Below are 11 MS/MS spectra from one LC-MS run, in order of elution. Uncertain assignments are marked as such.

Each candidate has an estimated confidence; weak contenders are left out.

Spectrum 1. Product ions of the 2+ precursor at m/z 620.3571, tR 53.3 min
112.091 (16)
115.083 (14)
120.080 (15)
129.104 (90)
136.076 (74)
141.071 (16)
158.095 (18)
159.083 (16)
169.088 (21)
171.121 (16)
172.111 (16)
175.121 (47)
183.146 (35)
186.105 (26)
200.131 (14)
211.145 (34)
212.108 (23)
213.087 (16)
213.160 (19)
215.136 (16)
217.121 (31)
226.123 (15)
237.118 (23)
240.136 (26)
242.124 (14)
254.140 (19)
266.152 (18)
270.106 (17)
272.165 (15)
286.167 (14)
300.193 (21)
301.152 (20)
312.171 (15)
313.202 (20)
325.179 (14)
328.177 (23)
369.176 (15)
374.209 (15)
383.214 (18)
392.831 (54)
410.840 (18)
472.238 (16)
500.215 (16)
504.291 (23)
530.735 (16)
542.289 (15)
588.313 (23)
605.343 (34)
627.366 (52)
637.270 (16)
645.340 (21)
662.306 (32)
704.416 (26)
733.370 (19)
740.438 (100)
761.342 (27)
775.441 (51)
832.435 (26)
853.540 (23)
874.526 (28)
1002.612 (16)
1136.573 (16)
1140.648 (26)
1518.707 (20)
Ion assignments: 300.193: y3 +PLA, 627.366: y6 +GNR, 740.438: y7 +L, 853.540: y8 +I, 1140.648: y11 +GTE, 240.136: b3-H2O, 369.176: b4-H2O, 129.104: a2, 328.177: internal-GNR
Candidate sequences:
1) VGTEILGNRPLA	probable, 90%
Share of listed intensity explained: 23%

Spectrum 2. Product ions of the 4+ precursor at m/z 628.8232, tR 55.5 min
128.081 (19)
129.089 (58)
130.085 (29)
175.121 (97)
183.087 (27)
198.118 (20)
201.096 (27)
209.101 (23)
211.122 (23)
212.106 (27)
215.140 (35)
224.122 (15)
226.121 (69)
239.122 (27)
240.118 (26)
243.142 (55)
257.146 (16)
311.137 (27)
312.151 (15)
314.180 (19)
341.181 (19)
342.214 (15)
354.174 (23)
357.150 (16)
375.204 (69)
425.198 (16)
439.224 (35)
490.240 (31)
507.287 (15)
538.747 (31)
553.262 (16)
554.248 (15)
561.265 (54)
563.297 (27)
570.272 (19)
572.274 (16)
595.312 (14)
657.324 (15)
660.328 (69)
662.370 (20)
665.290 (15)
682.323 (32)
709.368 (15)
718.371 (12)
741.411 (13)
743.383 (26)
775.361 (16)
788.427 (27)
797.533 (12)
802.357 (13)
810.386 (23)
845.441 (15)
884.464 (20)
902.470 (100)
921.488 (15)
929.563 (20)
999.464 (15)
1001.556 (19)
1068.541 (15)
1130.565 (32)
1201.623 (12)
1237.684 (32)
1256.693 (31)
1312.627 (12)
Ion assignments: 175.121: y1 +R, 375.204: y3 +AE, 561.265: y5 +AD, 660.328: y6 +V, 788.427: y7 +K, 902.470: y8 +N, 1001.556: y9 +V, 1130.565: y10 +E, 1201.623: y11 +A, 884.464: y8-H2O, 1312.627: y12-H2O, 657.324: y12-NH3(2+), 311.137: b3-NH3, 682.323: b6-NH3, 810.386: b7-NH3, 342.214: internal-VNK
Candidate sequences:
1) QQAENKQIELEAEVNKVADAER	probable, 90%
Share of listed intensity explained: 36%

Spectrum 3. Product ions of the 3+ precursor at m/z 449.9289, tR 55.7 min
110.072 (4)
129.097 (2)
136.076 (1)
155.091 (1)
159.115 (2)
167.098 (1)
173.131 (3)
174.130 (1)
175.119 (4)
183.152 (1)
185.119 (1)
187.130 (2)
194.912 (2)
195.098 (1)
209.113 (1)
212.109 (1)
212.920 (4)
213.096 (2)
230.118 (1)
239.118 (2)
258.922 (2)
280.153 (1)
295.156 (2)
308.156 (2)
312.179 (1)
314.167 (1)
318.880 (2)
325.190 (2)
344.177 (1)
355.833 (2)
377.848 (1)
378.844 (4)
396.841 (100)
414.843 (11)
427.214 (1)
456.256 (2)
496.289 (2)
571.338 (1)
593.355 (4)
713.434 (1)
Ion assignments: 175.119: y1 +R, 312.179: y2 +H, 496.289: y4 +LA, 593.355: y5 +P, 230.118: b2 +QT, 295.156: y2-NH3, 325.190: b3-H2O, 110.072: Imm-H
Candidate sequences:
1) QTLEVIAPLAHR	probable, 90%
Share of listed intensity explained: 11%

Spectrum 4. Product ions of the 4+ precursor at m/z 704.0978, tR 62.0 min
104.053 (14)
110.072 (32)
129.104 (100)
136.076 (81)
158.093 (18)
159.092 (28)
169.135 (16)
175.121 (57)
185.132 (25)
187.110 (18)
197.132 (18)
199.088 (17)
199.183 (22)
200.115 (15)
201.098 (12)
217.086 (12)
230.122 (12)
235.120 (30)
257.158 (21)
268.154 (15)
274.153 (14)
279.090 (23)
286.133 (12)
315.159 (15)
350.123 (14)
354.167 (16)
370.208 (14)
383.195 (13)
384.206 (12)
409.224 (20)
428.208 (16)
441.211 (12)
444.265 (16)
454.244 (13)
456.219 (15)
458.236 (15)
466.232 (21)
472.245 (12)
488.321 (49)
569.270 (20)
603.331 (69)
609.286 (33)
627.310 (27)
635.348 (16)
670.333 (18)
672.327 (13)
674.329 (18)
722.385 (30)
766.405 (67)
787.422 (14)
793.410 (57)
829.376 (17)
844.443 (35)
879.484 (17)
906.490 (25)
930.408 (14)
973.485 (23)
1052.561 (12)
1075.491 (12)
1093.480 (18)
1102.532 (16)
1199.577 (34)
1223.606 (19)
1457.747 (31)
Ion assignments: 175.121: y1 +R, 488.321: y4 +TLV, 766.405: y6 +YD, 879.484: y7 +I, 1223.606: y11, 1457.747: y13 +PH, 158.093: y1-NH3, 257.158: y2-NH3, 672.327: y12-NH3(2+), 383.195: internal-PVAD, 104.053: Imm-M, 110.072: Imm-H, 136.076: Imm-Y
Candidate sequences:
1) SAKPVADTMGNFHPHGDTAIYDTLVR	uncertain, 60%

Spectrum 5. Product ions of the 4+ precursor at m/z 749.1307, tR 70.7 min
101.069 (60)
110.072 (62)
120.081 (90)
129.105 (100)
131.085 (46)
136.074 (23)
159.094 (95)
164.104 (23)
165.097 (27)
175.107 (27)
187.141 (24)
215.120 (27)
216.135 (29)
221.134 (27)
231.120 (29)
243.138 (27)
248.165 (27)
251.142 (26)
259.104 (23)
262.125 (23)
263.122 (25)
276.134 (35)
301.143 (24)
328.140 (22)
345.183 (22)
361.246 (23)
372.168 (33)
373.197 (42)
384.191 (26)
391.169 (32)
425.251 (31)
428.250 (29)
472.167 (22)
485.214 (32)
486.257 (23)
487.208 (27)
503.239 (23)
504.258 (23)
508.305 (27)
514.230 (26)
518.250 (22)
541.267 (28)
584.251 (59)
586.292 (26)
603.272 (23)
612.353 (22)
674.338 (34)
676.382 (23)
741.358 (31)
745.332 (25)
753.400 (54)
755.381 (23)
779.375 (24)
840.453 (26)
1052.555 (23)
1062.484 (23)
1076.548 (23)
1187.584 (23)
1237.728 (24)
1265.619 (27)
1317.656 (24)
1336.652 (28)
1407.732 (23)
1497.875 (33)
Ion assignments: 248.165: y2 +TK, 361.246: y3 +L, 508.305: y4 +F, 840.453: y7 +GFQ, 753.400: b6, 1265.619: b10, 1336.652: b11 +A, 1052.555: y10-NH3, 372.168: internal-YHA, 584.251: internal-PDYHA, 110.072: Imm-H, 120.081: Imm-F, 136.074: Imm-Y
Candidate sequences:
1) MKKDIHPDYHAVVFQDAGTGFQFLTK	probable, 90%
Share of listed intensity explained: 25%

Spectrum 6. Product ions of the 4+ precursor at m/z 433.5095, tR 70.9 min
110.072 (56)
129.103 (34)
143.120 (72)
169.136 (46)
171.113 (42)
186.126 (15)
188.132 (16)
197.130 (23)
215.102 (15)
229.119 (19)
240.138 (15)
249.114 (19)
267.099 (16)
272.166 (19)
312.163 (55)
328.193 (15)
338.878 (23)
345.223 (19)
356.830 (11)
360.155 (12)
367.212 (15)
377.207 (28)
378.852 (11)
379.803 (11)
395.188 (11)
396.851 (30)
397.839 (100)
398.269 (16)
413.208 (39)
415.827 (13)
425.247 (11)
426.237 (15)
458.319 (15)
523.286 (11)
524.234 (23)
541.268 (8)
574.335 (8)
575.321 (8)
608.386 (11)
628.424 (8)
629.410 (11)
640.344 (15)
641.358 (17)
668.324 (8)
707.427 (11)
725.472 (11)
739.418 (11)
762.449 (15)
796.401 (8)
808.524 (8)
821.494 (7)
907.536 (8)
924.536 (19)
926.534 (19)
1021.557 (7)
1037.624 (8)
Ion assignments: 413.208: y3 +HEK, 541.268: y4 +Q, 640.344: y5 +V, 739.418: y6 +V, 924.536: y8 +GK, 1037.624: y9 +L, 171.113: b2 +AV, 129.103: y1-H2O, 312.163: y5-NH3(2+), 425.247: y7-H2O(2+), 821.494: y15-H2O(2+), 143.120: a2, 110.072: Imm-H
Candidate sequences:
1) AVVPVDLLGKVVQHEK	probable, 90%
Share of listed intensity explained: 34%

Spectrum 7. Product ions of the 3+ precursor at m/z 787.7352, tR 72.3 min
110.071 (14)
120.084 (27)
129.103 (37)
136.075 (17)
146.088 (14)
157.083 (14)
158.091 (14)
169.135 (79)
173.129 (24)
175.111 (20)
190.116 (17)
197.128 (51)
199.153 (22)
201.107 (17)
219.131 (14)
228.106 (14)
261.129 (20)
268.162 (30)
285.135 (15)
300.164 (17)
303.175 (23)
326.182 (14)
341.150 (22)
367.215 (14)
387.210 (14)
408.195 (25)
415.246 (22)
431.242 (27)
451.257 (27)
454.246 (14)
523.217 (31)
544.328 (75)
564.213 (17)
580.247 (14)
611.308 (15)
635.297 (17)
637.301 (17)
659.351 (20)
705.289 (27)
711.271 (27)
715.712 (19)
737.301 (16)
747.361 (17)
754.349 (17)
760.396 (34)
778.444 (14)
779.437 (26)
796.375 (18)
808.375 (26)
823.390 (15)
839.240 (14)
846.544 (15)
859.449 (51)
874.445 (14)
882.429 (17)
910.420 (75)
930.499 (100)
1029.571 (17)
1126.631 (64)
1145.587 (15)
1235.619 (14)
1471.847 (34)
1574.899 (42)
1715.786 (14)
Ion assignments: 303.175: y3 +GAR, 431.242: y4 +Q, 544.328: y5 +I, 659.351: y6 +D, 760.396: y7 +T, 859.449: y8 +V, 930.499: y9 +A, 1029.571: y10 +V, 1126.631: y11 +P, 910.420: b8, 158.091: y1-NH3, 408.195: internal-PYF, 523.217: internal-PYFD, 580.247: internal-PYFDG, 136.075: Imm-Y
Candidate sequences:
1) KAPYFDGMPVEPVAVTDIQGAR	probable, 90%
Share of listed intensity explained: 36%

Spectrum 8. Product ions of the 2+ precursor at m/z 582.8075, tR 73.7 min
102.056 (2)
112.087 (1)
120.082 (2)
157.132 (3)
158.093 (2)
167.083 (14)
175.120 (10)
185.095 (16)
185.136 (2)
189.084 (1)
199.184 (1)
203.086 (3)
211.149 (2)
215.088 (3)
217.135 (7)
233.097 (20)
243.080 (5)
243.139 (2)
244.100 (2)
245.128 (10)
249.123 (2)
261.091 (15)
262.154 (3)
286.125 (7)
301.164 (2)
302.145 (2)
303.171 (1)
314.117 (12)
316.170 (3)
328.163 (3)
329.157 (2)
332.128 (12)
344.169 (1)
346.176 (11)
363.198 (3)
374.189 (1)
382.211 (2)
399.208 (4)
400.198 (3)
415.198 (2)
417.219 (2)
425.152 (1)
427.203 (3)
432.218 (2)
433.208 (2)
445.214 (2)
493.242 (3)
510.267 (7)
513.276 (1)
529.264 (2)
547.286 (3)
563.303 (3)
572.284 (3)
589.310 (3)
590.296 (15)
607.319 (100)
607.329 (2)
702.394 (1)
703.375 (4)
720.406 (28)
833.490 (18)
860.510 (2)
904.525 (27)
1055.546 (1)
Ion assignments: 175.120: y1 +R, 262.154: y2 +S, 363.198: y3 +T, 510.267: y4 +F, 607.319: y5 +P, 720.406: y6 +L, 833.490: y7 +L, 904.525: y8 +A, 261.091: b2 +EM, 332.128: b3 +A, 445.214: b4 +L, 158.093: y1-NH3, 245.128: y2-NH3, 346.176: y3-NH3, 493.242: y4-NH3, 589.310: y5-H2O, 590.296: y5-NH3, 702.394: y6-H2O, 703.375: y6-NH3, 243.080: b2-H2O, 314.117: b3-H2O, 427.203: b4-H2O, 102.056: a1, 233.097: a2, 417.219: a4, 203.086: internal-MA, 249.123: internal-FT, 316.170: internal-MAL, 433.208: internal-PFTS, 112.087: Imm-R-NH3, 120.082: Imm-F
Candidate sequences:
1) EMALLPFTSR	secure, 99%
Share of listed intensity explained: 76%

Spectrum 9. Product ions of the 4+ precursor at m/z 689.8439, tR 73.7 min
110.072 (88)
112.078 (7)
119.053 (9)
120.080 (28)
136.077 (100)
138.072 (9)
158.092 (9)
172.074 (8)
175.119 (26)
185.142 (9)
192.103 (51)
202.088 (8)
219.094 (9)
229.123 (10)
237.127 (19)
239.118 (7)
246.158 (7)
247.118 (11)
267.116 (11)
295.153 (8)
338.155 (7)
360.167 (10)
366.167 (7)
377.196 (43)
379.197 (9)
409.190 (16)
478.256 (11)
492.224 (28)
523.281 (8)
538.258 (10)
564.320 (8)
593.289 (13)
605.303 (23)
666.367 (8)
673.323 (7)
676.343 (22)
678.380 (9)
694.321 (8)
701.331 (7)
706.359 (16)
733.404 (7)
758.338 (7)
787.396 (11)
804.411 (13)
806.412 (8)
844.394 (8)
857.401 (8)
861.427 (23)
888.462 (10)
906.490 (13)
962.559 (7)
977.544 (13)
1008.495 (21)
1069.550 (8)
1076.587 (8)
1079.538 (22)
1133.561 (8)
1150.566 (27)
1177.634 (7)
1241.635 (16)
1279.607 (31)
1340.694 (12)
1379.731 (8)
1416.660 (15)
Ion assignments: 175.119: y1 +R, 246.158: y2 +A, 377.196: y3 +M, 492.224: y4 +D, 605.303: y5 +L, 676.343: y6 +A, 804.411: y7 +Q, 861.427: y8 +G, 1008.495: y9 +F, 1079.538: y10 +A, 1150.566: y11 +A, 1279.607: y12 +E, 1416.660: y13 +H, 857.401: b9, 1069.550: b11 +LV, 1241.635: b13 +TA, 1340.694: b14 +V, 158.092: y1-NH3, 360.167: y3-NH3, 844.394: y8-NH3, 1133.561: y11-NH3, 237.127: a2, 172.074: internal-NG, 110.072: Imm-H, 120.080: Imm-F, 136.077: Imm-Y
Candidate sequences:
1) YTNGGAHGVLVTAVHEAAFGQALDMAR	secure, 99%
Share of listed intensity explained: 61%

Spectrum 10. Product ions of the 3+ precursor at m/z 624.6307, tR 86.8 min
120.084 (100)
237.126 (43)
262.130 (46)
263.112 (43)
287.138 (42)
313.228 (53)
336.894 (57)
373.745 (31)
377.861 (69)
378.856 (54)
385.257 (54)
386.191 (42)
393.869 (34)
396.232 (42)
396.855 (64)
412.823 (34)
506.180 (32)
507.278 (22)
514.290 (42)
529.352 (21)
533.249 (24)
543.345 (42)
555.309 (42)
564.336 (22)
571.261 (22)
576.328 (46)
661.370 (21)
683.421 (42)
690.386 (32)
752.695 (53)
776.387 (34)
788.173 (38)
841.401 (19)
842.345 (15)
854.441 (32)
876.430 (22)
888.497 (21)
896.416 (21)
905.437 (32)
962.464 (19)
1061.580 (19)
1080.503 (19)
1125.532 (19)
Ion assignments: 385.257: y3 +IPR, 514.290: y4 +E, 661.370: y5 +F, 776.387: y6 +D, 905.437: y7 +E, 841.401: y14-H2O(2+), 120.084: Imm-F
Candidate sequences:
1) GDLFSSFNVEDFEIPR	probable, 90%
Share of listed intensity explained: 19%

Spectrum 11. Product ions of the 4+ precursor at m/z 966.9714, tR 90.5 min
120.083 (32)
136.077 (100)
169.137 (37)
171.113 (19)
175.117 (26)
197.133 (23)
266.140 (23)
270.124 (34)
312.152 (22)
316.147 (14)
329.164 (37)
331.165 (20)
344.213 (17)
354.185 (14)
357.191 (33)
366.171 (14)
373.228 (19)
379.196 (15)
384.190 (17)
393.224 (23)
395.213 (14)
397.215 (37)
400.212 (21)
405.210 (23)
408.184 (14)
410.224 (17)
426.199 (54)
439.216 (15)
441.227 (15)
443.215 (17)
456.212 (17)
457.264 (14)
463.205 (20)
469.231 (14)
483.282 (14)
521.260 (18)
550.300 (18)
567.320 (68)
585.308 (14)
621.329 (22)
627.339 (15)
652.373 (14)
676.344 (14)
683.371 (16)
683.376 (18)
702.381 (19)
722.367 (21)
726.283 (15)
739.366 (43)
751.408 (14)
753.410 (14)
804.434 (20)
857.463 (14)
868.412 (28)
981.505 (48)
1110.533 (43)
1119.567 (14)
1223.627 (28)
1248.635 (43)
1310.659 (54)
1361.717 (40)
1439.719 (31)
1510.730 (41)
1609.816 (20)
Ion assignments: 175.117: y1 +R, 567.320: y4 +KTY, 739.366: y6 +GD, 868.412: y7 +E, 981.505: y8 +L, 1110.533: y9 +E, 1223.627: y10 +I, 1310.659: y11 +S, 1439.719: y12 +E, 1510.730: y13 +A, 1609.816: y14 +V, 550.300: y4-NH3, 426.199: y7-NH3(2+), 397.215: b4-H2O, 171.113: internal-GL, 316.147: internal-DSI, 405.210: internal-IFSG, 120.083: Imm-F, 136.077: Imm-Y
Candidate sequences:
1) IVDSIFSGLVYYDVDGSPVNDVAESIELEGDKTYR	probable, 90%
Share of listed intensity explained: 45%

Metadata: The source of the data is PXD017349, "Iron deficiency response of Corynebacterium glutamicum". Taxon: Corynebacterium glutamicum ATCC 13032. Cells disrupted by bead beating; soluble proteins digested in solution with trypsin; ultrafiltered through a 10 kDa filter; nanoLC-MS/MS shotgun (DDA) and SWATH-MS on a TripleTOF 6600. Recorded for this sample: strain: ATCC 13032; genotype: wild type; material: cells; medium: glucose minimal medium; time: late exponential phase; treatment: regular iron; dose: 36 µM iron. Digestion protease: trypsin. For these measurements the instrument was TripleTOF 6600.